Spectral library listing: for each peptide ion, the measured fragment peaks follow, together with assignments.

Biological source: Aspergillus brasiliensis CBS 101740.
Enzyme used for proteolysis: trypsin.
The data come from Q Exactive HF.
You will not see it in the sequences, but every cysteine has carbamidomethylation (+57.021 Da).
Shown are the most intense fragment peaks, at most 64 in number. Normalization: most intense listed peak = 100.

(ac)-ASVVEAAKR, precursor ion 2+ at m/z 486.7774
  70.066 (Intensität 5.11)
  72.081 (Intensität 8.00) "imm(V)"
  84.081 (Intensität 2.01) "imm(K-NH3)"
  86.097 (Intensität 5.81)
  94.902 (Intensität 1.08)
  96.099 (Intensität 1.29)
  107.736 (Intensität 1.54)
  112.087 (Intensität 4.63) "imm(R-NH3)"
  113.071 (Intensität 1.28)
  114.103 (Intensität 1.47)
  115.087 (Intensität 3.45)
  116.071 (Intensität 3.12)
  120.081 (Intensität 7.14)
  125.849 (Intensität 1.19)
  129.102 (Intensität 2.94)
  130.097 (Intensität 1.63)
  133.097 (Intensität 3.08)
  136.076 (Intensität 10.34)
  149.727 (Intensität 1.41)
  149.740 (Intensität 1.13)
  157.108 (Intensität 1.89) "y1-H2O"
  157.133 (Intensität 1.08)
  157.599 (Intensität 1.02)
  158.092 (Intensität 10.30) "y1-NH3"
  159.112 (Intensität 3.30)
  175.119 (Intensität 100.00) "y1"
  185.127 (Intensität 1.61)
  187.107 (Intensität 3.53)
  201.087 (Intensität 3.32) "b2"
  206.092 (Intensität 2.23)
  234.846 (Intensität 1.10)
  254.149 (Intensität 3.26)
  272.161 (Intensität 1.90) "a3"
  282.144 (Intensität 5.00) "b3-H2O"
  283.143 (Intensität 19.91)
  284.147 (Intensität 38.31)
  289.530 (Intensität 1.12)
  300.155 (Intensität 4.63) "b3"
  302.097 (Intensität 1.23)
  306.163 (Intensität 2.33)
  311.140 (Intensität 6.30)
  312.141 (Intensität 14.39)
  321.155 (Intensität 11.59)
  322.158 (Intensität 20.55)
  338.182 (Intensität 2.53)
  339.183 (Intensität 3.56)
  386.738 (Intensität 2.11) "y7^2"
  399.227 (Intensität 1.35) "b4"
  412.579 (Intensität 1.05)
  440.247 (Intensität 1.52)
  444.231 (Intensität 1.40)
  445.287 (Intensität 3.56) "y4"
  450.231 (Intensität 1.53)
  451.216 (Intensität 21.20)
  452.213 (Intensität 2.86)
  468.241 (Intensität 3.32)
  469.225 (Intensität 25.49)
  469.300 (Intensität 1.31)
  556.324 (Intensität 1.32) "y5-H2O"
  574.329 (Intensität 8.10) "y5"
  673.397 (Intensität 9.52) "y6"
  772.467 (Intensität 1.53) "y7"
Chance of being right: 0.99

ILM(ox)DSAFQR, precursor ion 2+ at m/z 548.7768
  77.848 (Intensität 12.63)
  84.081 (Intensität 10.07)
  86.097 (Intensität 100.00) "imm(L/I)"
  102.454 (Intensität 8.01)
  104.053 (Intensität 10.50) "imm(M)"
  110.071 (Intensität 7.84)
  120.080 (Intensität 20.00) "imm(F)"
  121.636 (Intensität 10.38)
  128.003 (Intensität 7.56)
  129.102 (Intensität 27.17)
  136.527 (Intensität 6.58)
  141.555 (Intensität 7.53)
  157.546 (Intensität 7.48)
  167.093 (Intensität 7.86)
  175.118 (Intensität 29.30) "y1"
  180.101 (Intensität 18.38)
  199.180 (Intensität 50.00) "a2"
  227.174 (Intensität 17.57) "b2"
  255.144 (Intensität 11.07)
  286.151 (Intensität 6.40) "y2-NH3"
  340.641 (Intensität 6.99)
  435.694 (Intensität 7.28) "y7^2"
  460.231 (Intensität 8.53)
  484.321 (Intensität 14.32)
  608.311 (Intensität 16.85) "y5"
  723.338 (Intensität 42.46) "y6"
  779.334 (Intensität 7.81)
  806.382 (Intensität 36.45)
  870.365 (Intensität 21.59) "y7"
  983.450 (Intensität 10.60) "y8"
Chance of being right: 0.99

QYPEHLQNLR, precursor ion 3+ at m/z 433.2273
  98.984 (Intensität 100.00)
  101.071 (Intensität 7.21) "a1"
  107.746 (Intensität 5.63)
  110.071 (Intensität 29.08) "imm(H)"
  111.477 (Intensität 4.80)
  120.080 (Intensität 9.86)
  129.101 (Intensität 7.96)
  130.204 (Intensität 3.72)
  136.075 (Intensität 20.37) "imm(Y)"
  167.924 (Intensität 4.04)
  175.118 (Intensität 15.84) "y1"
  193.782 (Intensität 5.29)
  199.107 (Intensität 4.93)
  207.113 (Intensität 21.72)
  208.953 (Intensität 24.16)
  210.950 (Intensität 30.98)
  246.124 (Intensität 10.75)
  247.106 (Intensität 18.68)
  274.118 (Intensität 5.10) "b2-H2O"
  288.202 (Intensität 5.11) "y2"
  302.571 (Intensität 7.85)
  319.139 (Intensität 6.28) "b5-H2O^2"
  320.918 (Intensität 6.73)
  322.914 (Intensität 6.40)
  336.186 (Intensität 4.53) "y8^3"
  364.161 (Intensität 7.49) "int PEH"
  390.725 (Intensität 15.01) "y6^2"
  460.241 (Intensität 5.82)
  503.774 (Intensität 6.37) "y8^2"
  512.288 (Intensität 5.19) "y4-H2O"
  513.275 (Intensität 5.23) "y4-NH3"
  530.303 (Intensität 18.36) "y4"
  631.351 (Intensität 27.00)
  643.389 (Intensität 15.60) "y5"
  780.444 (Intensität 5.55) "y6"
  909.471 (Intensität 7.59)
  1267.088 (Intensität 4.40)
Chance of being right: 0.99

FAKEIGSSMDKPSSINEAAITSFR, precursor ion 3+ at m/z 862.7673
  178.053 (Intensität 5.91)
  184.260 (Intensität 7.35)
  191.117 (Intensität 7.87) "a2"
  200.139 (Intensität 13.22) "int AK"
  226.118 (Intensität 7.17)
  240.135 (Intensität 7.33)
  244.128 (Intensität 9.11) "int DK"
  245.981 (Intensität 5.34)
  329.183 (Intensität 7.64) "int AKE"
  347.207 (Intensität 11.80) "b3"
  458.240 (Intensität 11.34) "b4-H2O"
  476.250 (Intensität 48.41) "b4"
  478.162 (Intensität 7.27)
  510.265 (Intensität 18.21) "y4"
  545.298 (Intensität 6.75)
  561.340 (Intensität 8.18) "a5"
  589.332 (Intensität 15.33) "b5"
  623.342 (Intensität 13.57) "y5"
  694.383 (Intensität 23.67) "y6"
  696.859 (Intensität 16.20) "y13^2"
  760.896 (Intensität 13.00) "y14^2"
  765.423 (Intensität 27.05) "y7"
  790.056 (Intensität 8.42) "y22^3"
  790.393 (Intensität 16.56) "y22^3+i"
  802.378 (Intensität 6.43)
  894.462 (Intensität 17.59) "y8"
  894.846 (Intensität 6.27)
  927.446 (Intensität 7.29) "y17^2"
  970.987 (Intensität 6.92) "y18^2"
  971.449 (Intensität 9.74)
  990.459 (Intensität 7.70) "y19-H2O^2"
  991.472 (Intensität 13.84) "y9-NH3"
  992.519 (Intensität 6.53)
  999.484 (Intensität 39.84) "y19^2"
  1008.510 (Intensität 42.90) "y9"
  1009.501 (Intensität 14.15)
  1056.018 (Intensität 27.32) "y20^2"
  1066.489 (Intensität 10.79) "b10"
  1111.539 (Intensität 13.05) "y21-H2O^2"
  1120.540 (Intensität 27.25) "y21^2"
  1121.565 (Intensität 18.96)
  1185.075 (Intensität 6.93)
  1208.606 (Intensität 11.55) "y11"
  1295.651 (Intensität 13.59) "y12"
  1392.706 (Intensität 100.00) "y13"
  1394.701 (Intensität 16.43)
  1520.861 (Intensität 7.23)
Chance of being right: 0.99

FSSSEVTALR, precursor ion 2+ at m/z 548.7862
  84.045 (Intensität 34.50) "imm(E-H2O)"
  84.081 (Intensität 22.05)
  86.097 (Intensität 60.40) "imm(L/I)"
  96.100 (Intensität 7.93)
  96.107 (Intensität 8.87)
  102.056 (Intensität 16.13) "imm(E)"
  110.071 (Intensität 44.29)
  120.081 (Intensität 100.00) "imm(F)"
  129.066 (Intensität 18.40)
  129.102 (Intensität 36.04)
  136.075 (Intensität 36.45)
  162.091 (Intensität 10.71)
  167.093 (Intensität 10.85)
  171.076 (Intensität 19.59)
  175.119 (Intensität 51.86) "y1"
  183.723 (Intensität 8.83)
  186.045 (Intensität 9.25)
  189.086 (Intensität 16.32) "int SE-CO"
  201.123 (Intensität 8.56) "int VT"
  207.112 (Intensität 30.79) "a2"
  217.080 (Intensität 23.07) "int SE"
  226.948 (Intensität 8.28)
  235.106 (Intensität 13.35) "b2"
  245.125 (Intensität 8.06)
  262.151 (Intensität 15.38)
  319.179 (Intensität 8.90)
  324.650 (Intensität 8.54)
  328.115 (Intensität 13.64)
  375.234 (Intensität 22.46)
  460.284 (Intensität 21.63) "y4"
  504.274 (Intensität 25.29)
  516.268 (Intensität 12.78)
  521.313 (Intensität 13.68)
  559.352 (Intensität 27.03) "y5"
  617.360 (Intensität 19.43)
  649.824 (Intensität 16.76)
  688.394 (Intensität 9.83) "y6"
  775.424 (Intensität 19.95) "y7"
  780.416 (Intensität 18.96)
  862.458 (Intensität 42.97) "y8"
  894.459 (Intensität 24.83)
  895.474 (Intensität 13.88)
  949.489 (Intensität 22.44) "y9"
Chance of being right: 0.99